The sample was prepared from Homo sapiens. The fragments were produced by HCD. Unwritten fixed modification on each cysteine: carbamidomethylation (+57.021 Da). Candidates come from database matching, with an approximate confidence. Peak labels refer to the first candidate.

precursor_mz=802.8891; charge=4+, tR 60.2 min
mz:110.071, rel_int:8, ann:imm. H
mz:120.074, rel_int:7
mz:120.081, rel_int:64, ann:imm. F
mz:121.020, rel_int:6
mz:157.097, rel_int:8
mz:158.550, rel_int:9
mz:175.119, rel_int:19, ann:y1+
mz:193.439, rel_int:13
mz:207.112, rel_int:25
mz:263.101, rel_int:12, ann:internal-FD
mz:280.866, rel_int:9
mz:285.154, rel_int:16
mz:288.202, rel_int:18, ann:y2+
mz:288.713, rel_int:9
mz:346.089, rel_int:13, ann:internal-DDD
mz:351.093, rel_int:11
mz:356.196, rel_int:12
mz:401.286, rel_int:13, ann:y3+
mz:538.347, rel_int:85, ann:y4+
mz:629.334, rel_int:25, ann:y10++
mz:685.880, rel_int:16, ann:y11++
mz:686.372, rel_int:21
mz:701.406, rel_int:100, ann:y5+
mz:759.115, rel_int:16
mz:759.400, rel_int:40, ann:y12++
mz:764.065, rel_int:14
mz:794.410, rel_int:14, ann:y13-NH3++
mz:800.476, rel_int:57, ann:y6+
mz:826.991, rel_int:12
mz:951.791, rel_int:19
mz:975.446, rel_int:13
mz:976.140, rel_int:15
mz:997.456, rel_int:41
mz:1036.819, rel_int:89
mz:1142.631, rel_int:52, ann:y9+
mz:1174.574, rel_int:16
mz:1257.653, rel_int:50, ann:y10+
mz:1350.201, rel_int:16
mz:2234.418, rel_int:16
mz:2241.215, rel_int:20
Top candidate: [Acetyl]-QACCRPIAFDDDLSFLDDNLVYHILR (confidence 0.90)
Calculated monoisotopic mass: 3207.5118 Da; Explained intensity: 57%; Bond coverage: 10 of 25; Protein match: Glial cell line-derived neurotrophic factor (GDNF, P39905); Location: 176-201; Measured neutral mass: 3207.527 Da